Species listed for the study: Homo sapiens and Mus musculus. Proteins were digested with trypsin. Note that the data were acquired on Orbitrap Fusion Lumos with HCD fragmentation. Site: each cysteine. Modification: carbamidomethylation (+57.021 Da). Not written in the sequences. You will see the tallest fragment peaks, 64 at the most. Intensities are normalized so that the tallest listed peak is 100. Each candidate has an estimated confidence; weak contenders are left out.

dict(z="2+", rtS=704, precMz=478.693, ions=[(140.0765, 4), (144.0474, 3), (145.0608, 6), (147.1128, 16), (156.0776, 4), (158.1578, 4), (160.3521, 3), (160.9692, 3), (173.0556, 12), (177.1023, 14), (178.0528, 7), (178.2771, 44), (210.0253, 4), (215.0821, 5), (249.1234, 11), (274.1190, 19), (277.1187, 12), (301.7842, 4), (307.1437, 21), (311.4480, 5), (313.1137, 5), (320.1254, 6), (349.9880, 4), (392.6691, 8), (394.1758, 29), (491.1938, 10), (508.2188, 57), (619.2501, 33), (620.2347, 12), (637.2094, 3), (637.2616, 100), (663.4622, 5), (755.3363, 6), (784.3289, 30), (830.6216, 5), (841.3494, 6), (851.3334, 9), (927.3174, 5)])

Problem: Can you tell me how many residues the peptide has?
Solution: Its length is 8 residues.

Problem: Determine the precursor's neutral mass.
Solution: Neutral mass: 955.371 Da; formula: (m/z − 1.00728) × 2.

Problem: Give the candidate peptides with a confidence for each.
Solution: DGFENSCK (99%)

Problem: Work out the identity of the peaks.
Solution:
y1 147.1128
y2 307.1437
y3 394.1758
y4 508.2188
y5 637.2616
y6 784.3289
y6 2+ 392.6691
y7 841.3494
b2 173.0556
b3 320.1254
y4-NH3 491.1938
y5-H2O 619.2501
y5-NH3 620.2347
a2 145.0608
internal FE-CO 249.1234
internal FE 277.1187